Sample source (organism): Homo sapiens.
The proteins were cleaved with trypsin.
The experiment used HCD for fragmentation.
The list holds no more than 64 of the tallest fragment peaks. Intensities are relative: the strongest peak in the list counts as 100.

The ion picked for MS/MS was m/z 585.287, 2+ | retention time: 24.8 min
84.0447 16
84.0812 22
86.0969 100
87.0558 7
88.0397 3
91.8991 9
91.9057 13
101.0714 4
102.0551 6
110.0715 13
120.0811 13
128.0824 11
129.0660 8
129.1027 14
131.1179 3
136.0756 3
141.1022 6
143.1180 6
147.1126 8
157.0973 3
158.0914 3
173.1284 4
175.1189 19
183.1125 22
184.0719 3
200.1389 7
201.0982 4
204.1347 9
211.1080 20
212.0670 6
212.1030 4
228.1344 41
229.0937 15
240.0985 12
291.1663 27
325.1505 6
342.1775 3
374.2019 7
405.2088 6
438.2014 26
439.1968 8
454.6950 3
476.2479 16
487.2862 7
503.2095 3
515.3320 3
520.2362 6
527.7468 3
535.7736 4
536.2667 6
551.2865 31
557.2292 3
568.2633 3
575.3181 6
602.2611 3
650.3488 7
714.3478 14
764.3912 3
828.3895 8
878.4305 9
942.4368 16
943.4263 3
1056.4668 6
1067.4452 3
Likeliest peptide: LNNNYLM[Oxidation]SGK (99%)
Theoretical neutral mass: 1168.5547 Da | Cleavages seen: 8 of 9 | Protein match: Centromere protein C (CENPC, Q03188) | Taxon: Homo sapiens | Order not shown by the fragments: L1-N2
Fragment assignments:
84.0447 16 ?
84.0812 22 immonium K-NH3
86.0969 100 immonium L/I
87.0558 7 immonium N
88.0397 3 ?
91.8991 9 ?
91.9057 13 ?
101.0714 4 ?
102.0551 6 ?
110.0715 13 ?
120.0811 13 ?
128.0824 11 ?
129.0660 8 ?
129.1027 14 y1-H2O
131.1179 3 ?
136.0756 3 immonium Y
141.1022 6 ?
143.1180 6 ?
147.1126 8 y1
157.0973 3 ?
158.0914 3 ?
173.1284 4 ?
175.1189 19 ?
183.1125 22 ?
184.0719 3 ?
200.1389 7 a2
201.0982 4 internal-NN-CO
204.1347 9 y2
211.1080 20 b2-NH3
212.0670 6 ?
212.1030 4 ?
228.1344 41 b2
229.0937 15 internal-NN
240.0985 12 ?
291.1663 27 y3
325.1505 6 b3-NH3
342.1775 3 b3
374.2019 7 y4-CH4SO
405.2088 6 ?
438.2014 26 y4
439.1968 8 b4-NH3
454.6950 3 ?
476.2479 16 ?
487.2862 7 y5-CH4SO
503.2095 3 ?
515.3320 3 ?
520.2362 6 ?
527.7468 3 ?
535.7736 4 ?
536.2667 6 ?
551.2865 31 y5
557.2292 3 ?
568.2633 3 ?
575.3181 6 ?
602.2611 3 b5-NH3
650.3488 7 y6-CH4SO
714.3478 14 y6
764.3912 3 y7-CH4SO
828.3895 8 y7
878.4305 9 y8-CH4SO
942.4368 16 y8
943.4263 3 ?
1056.4668 6 ?
1067.4452 3 ?